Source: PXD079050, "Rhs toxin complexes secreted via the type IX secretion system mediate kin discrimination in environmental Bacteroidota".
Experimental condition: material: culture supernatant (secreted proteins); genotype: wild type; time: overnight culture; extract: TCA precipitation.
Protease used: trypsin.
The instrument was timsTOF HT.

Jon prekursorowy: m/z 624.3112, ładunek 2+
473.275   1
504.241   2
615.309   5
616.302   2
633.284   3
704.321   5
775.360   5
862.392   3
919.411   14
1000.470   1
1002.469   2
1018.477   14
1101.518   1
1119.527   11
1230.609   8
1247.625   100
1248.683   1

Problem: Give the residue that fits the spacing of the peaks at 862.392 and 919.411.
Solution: Gap: 57.019 | Match: glycine (G) | Residue mass: 57.021

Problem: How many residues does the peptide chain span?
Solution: Peptide length = 12 residues.

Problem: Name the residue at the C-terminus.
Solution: It is arginine (R).

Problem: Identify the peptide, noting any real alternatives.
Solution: KTVGSAAEEEAR
ID confidence: near certain
Competing matches: none found

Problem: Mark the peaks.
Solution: 473.275 = b5+; 504.241 = y4+; 615.309 = prec-H2O++; 633.284 = y5+; 704.321 = y6+; 775.360 = y7+; 862.392 = y8+; 919.411 = y9+; 1000.470 = y10-H2O+; 1002.469 = b10+; 1018.477 = y10+; 1101.518 = y11-H2O+; 1119.527 = y11+; 1247.625 = prec+

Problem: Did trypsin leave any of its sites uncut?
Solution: Missed cleavage count: 1; located after K1.

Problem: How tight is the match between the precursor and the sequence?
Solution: m/z calculated: 624.3149. Resulting error: -6.0 ppm.

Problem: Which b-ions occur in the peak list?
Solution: b5 and b10.

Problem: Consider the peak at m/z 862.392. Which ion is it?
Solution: That's y8+ at m/z 862.392, in other words the last 8 residues (SAAEEEAR), charge 1+.